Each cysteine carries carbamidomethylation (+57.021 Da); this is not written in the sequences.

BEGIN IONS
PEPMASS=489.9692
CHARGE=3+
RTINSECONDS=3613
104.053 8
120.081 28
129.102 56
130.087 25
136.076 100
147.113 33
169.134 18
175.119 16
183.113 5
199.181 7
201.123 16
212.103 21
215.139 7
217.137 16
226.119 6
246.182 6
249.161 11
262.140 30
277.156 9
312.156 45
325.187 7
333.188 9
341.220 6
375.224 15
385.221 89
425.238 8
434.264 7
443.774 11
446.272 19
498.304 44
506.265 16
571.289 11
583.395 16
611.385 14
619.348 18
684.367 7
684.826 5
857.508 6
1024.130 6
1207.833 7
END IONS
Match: RLDLIPNLVSTVK, 0.99
Mods: none | Matched intensity: 39% | Bonds covered: 6 of 12 | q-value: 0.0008 | Precursor neutral mass: 1466.886 Da
Identified fragments: b3+ 385.221, y1-H2O+ 129.102, b4+ 498.304, y1+ 147.113, y1-NH3+ 130.087, a5+ 583.395, b5+ 611.385, internal IPN 325.187, y4+ 434.264, y8+ 857.508, y2+ 246.182
Probably mixed in: KMPVDIYLMIDK [z=3] - y2+ 262.140, y3+ 375.224, y4+ 506.265, b5+ 571.289, y5+ 619.348

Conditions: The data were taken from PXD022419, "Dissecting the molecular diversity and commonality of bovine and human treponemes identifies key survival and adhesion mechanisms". Sample details: material: cell pellet. Proteins were subjected to digestion with trypsin. Mass spectrometer: Q Exactive.